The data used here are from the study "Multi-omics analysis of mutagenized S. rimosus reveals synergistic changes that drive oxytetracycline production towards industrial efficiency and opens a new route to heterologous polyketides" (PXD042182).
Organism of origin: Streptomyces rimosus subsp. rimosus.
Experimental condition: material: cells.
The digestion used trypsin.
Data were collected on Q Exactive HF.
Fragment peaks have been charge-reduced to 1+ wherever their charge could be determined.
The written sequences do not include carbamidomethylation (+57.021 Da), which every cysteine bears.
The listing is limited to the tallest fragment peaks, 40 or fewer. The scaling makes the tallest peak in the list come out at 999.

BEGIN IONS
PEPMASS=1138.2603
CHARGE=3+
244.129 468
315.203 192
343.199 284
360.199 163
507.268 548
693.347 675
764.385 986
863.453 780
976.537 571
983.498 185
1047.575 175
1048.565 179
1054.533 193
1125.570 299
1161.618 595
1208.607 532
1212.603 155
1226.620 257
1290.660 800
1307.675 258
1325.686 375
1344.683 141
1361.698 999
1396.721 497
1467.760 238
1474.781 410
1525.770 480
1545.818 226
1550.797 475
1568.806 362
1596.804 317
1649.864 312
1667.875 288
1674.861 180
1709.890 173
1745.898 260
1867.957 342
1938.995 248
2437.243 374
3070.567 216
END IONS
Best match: TAAVPFERPQDIAATVAEALAENAIVAWFQGR (prob. 0.99)
Formula: C154H238N42O46; Calculated monoisotopic mass: 3411.7575 Da; Bond coverage: 21 of 31; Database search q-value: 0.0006; Protein match: Decarbamoylnovobiocin carbamoyltransferase (novN, A0ABY3YVV6)
Peak labels:
* 244.129 = b3
* 315.203 = a4
* 343.199 = b4
* 360.199 = y3
* 507.268 = y4
* 693.347 = y5
* 764.385 = y6
* 863.453 = y7
* 976.537 = y8
* 1047.575 = y9
* 1161.618 = y10
* 1212.603 = b11
* 1290.660 = y11
* 1307.675 = b12-H2O
* 1325.686 = b12
* 1361.698 = y12
* 1396.721 = b13
* 1467.760 = b14
* 1474.781 = y13
* 1545.818 = y14
* 1550.797 = b15-H2O
* 1568.806 = b15
* 1649.864 = b16-H2O
* 1667.875 = b16
* 1674.861 = y15
* 1745.898 = y16
* 1867.957 = b18
* 1938.995 = b19
* 2437.243 = b24
* 3070.567 = y28